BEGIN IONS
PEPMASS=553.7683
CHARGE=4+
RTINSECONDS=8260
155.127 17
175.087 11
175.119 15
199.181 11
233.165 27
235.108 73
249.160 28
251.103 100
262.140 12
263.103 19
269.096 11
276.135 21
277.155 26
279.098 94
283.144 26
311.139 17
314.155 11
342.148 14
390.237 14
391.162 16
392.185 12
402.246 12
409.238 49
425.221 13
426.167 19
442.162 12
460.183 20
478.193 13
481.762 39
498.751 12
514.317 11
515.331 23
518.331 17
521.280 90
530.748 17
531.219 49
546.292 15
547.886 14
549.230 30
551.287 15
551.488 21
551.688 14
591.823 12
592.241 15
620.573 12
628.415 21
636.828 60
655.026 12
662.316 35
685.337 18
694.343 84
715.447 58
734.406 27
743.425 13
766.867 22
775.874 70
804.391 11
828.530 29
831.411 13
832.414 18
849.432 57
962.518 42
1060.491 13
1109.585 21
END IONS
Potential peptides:
- DFQSALYDYFIDTDKKDK [confident]
Mods: none | Formula: C101H146N22O34 | Theoretical neutral mass: 2211.0372 Da | Matched intensity: 65% | Backbone bonds with an ion: 14 of 17 | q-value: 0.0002 | Observed mass: 2211.044 Da | Residues the ladder does not order: D1-F2, T13-D14, D17-K18
Matched peaks:
ion	m/z
y2	262.140
y3	390.237
y4	518.331
y6	734.406
y7	849.432
y7²⁺	425.221
y8	962.518
y8²⁺	481.762
y9	1109.585
y10²⁺	636.828
y11²⁺	694.343
y12²⁺	775.874
y13²⁺	832.414
b2	263.103
b3	391.162
b4	478.193
b5	549.230
b6	662.316
y9-H2O²⁺	546.292
y11-H2O²⁺	685.337
y12-H2O²⁺	766.867
b4-H2O	460.183
b5-H2O	531.219
a2	235.108
internal LY-CO	249.160
internal YD-CO	251.103
internal FQ	276.135
internal LY	277.155
internal YD	279.098
internal YF-CO	283.144
internal YF	311.139
internal LYD	392.185
internal DYF	426.167
internal YDY	442.162

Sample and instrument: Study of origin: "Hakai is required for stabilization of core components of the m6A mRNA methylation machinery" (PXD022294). The specimen is from Drosophila melanogaster. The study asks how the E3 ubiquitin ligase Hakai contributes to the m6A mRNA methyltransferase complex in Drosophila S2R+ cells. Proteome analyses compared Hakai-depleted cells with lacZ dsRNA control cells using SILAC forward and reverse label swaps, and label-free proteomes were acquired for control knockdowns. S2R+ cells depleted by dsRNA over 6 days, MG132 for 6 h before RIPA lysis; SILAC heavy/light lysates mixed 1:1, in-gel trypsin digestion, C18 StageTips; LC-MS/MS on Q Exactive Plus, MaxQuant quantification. Cleavage enzyme: trypsin. Instrument = Q Exactive Plus; fragmentation = HCD.